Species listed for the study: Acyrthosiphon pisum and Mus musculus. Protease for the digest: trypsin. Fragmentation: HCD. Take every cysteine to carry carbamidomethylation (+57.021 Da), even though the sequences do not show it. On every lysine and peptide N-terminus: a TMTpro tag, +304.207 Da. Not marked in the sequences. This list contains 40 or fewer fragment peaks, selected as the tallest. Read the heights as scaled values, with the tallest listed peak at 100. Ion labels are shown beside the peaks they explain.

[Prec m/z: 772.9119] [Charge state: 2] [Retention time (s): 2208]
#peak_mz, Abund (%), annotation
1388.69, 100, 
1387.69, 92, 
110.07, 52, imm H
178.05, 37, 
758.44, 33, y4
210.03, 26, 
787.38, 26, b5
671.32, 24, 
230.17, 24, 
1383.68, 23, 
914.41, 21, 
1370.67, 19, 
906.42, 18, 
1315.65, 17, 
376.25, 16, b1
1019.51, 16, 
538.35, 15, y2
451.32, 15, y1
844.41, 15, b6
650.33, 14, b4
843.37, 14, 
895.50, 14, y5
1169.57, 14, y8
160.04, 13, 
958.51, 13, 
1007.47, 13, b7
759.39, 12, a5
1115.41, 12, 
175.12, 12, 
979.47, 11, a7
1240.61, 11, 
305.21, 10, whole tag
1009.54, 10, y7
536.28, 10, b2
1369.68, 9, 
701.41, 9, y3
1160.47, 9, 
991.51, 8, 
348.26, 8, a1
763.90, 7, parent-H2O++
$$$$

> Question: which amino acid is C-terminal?
Lysine, written K.

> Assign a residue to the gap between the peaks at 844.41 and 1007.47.
The peaks are 163.06 apart, matching tyrosine (Y) with residue mass 163.06.

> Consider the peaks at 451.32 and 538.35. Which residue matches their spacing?
The observed gap, 87.03, agrees with the residue mass of serine (S), 87.03.

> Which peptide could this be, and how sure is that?
ACGGHGYSK
ID confidence: 99%

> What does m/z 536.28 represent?
Assignment for m/z 536.28: b2, i.e. the first 2 residues (AC), charge 1+.

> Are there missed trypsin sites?
None present.

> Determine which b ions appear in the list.
b1, b2, b4, b5, b6 and b7.